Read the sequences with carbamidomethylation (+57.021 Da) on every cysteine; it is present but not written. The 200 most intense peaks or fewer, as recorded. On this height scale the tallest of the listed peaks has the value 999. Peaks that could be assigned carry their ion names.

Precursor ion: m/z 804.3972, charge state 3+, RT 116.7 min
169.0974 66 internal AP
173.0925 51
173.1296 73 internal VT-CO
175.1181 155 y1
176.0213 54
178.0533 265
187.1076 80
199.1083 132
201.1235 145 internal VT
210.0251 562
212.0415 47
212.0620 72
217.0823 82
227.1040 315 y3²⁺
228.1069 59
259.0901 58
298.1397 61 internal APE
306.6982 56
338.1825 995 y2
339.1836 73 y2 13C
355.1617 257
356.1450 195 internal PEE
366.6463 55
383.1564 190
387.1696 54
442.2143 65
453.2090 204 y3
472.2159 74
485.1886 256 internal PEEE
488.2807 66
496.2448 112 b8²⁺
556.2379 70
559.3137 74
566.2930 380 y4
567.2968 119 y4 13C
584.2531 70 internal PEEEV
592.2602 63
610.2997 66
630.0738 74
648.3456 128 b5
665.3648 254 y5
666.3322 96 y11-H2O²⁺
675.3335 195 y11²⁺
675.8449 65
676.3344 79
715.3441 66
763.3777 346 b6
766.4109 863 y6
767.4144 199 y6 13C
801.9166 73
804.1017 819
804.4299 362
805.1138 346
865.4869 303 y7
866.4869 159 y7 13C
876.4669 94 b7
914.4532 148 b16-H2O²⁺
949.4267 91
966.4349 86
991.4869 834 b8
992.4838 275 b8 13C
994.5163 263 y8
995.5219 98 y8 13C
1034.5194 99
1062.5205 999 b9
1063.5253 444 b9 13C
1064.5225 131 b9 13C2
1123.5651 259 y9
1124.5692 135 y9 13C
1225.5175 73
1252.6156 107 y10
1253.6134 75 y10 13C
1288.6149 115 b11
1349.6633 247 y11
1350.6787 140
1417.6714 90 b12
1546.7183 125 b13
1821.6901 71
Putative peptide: LRSYQDLDAPEEEVTVIDYR - 0.99
Precursor mass error: +1.9 ppm
Intensity explained: 67%
Observed mass: 2410.170 Da
Order not fixed by the main ion series: L1-Q5

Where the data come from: Sample species: Arabidopsis thaliana. Peptides were produced with trypsin as the protease. The mass spectrometer was Q Exactive.